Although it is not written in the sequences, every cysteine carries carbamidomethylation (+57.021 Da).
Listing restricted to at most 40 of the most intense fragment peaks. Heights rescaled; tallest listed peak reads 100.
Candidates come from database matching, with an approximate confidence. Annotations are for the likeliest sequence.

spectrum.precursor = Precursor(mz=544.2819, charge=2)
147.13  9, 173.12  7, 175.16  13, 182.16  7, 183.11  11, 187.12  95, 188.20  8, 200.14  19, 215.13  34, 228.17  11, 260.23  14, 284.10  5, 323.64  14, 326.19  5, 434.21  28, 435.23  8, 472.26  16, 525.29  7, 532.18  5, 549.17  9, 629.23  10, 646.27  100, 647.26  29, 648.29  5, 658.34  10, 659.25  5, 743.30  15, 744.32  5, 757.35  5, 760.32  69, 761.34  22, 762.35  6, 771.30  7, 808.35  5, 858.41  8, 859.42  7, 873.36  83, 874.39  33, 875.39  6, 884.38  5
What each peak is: 175.16 y1, 187.12 a2, 215.13 b2, 323.64 y5++, 434.21 y3, 435.23 y3 isotope, 532.18 y4-NH3, 549.17 y4, 629.23 y5-NH3, 646.27 y5, 647.26 y5 isotope, 743.30 y6-NH3, 744.32 y6-NH3 isotope, 760.32 y6, 761.34 y6 isotope, 873.36 y7, 874.39 y7 isotope
Proposed peptides: {"TIINPDCVR": "99%"}
Mass error: +0.1 ppm
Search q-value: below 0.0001
Source protein: Aminotransferase, class V (Tery_0185, Q119Z8)
Position in protein: 361-369
Precursor neutral mass: 1086.549 Da
Order taken from the database: T1-I2, C7-V8

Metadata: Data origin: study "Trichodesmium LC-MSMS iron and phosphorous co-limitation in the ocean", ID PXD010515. The sample derives from Trichodesmium erythraeum IMS101. The sample: strain: IMS101. Enzymatic digestion was performed using trypsin. MS used: Orbitrap Fusion. Fragment tolerance: 0.5 m/z.